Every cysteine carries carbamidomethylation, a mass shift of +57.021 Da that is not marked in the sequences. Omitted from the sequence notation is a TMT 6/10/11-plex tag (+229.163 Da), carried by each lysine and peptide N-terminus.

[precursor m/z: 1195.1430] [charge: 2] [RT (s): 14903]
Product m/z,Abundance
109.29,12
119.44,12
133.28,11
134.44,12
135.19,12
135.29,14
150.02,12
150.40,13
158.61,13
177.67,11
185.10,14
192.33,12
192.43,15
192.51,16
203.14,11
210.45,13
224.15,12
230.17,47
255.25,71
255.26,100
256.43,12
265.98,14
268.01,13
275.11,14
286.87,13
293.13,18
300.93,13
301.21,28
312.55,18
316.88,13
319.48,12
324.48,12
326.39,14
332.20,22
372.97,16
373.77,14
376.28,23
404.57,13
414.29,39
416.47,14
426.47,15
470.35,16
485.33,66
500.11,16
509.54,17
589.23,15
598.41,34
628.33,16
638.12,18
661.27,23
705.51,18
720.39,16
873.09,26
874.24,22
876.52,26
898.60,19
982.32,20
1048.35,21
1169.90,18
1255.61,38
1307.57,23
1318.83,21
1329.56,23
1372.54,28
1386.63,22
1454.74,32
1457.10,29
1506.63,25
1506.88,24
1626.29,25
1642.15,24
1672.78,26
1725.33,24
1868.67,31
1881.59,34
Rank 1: ALALFMMEFSQAIMAEK
Assignment confidence: 0.90
Protein match: Uncharacterized protein (MGAL_10B055462, A0A8B6GZE3)
Stretches of unproven order: F5-M6, M7-E16
Fragment assignments: 485.33 [b3], 230.17 [tag ion], 414.29 [b2], 598.41 [b4], 301.21 [b1], 876.52 [b6], 376.28 [y1]

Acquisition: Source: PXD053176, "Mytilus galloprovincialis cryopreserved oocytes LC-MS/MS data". This one is from Mytilus galloprovincialis. Sample details: material: oocytes; multiplexed conditions: seawater control, DMSO 1.5 M, ethylene glycol 1.5 M, each cryoprotectant with flash freezing or monitored slow freezing; fraction: 8. The digesting enzyme was trypsin. The measurements were made on LTQ Orbitrap Elite.